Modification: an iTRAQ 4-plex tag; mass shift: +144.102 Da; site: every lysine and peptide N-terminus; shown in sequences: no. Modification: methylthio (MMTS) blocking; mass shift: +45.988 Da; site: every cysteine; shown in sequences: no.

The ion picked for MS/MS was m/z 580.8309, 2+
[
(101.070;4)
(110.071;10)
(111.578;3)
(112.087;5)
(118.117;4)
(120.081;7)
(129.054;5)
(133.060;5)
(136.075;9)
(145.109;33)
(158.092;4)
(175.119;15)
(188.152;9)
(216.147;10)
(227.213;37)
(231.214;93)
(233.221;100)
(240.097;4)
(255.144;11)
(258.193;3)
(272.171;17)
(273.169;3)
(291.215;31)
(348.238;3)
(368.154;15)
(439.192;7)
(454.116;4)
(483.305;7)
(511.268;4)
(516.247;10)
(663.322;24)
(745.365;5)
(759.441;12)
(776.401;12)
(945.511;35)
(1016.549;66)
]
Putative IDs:
1) AGENFLIPR (99%)
Calculated monoisotopic mass: 1159.6471 Da | Error: +0.1 ppm | Observed mass: 1159.647 Da
Fragment matches: 175.119 (y1), 272.171 (y2), 759.441 (y6), 945.511 (y8), 216.147 (b1), 273.169 (b2), 516.247 (b4), 663.322 (b5), 776.401 (b6), 158.092 (y1-17), 255.144 (y2-17), 188.152 (a1), 112.087 (immonium R-17), 120.081 (immonium F), 145.109 (whole tag)

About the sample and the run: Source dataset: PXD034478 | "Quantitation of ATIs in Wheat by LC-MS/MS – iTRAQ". Organisms in this study: Triticum aestivum and Triticum turgidum subsp. durum. The sample: material: wholemeal flour (grain); extract: total extractable protein (50% 1-propanol, Tris-HCl, DTT), tryptic peptides; itraq mix: control cultivar (114, 116) and ATI-silenced line (115, 117). Digested with trypsin. The instrument was Q Exactive HF.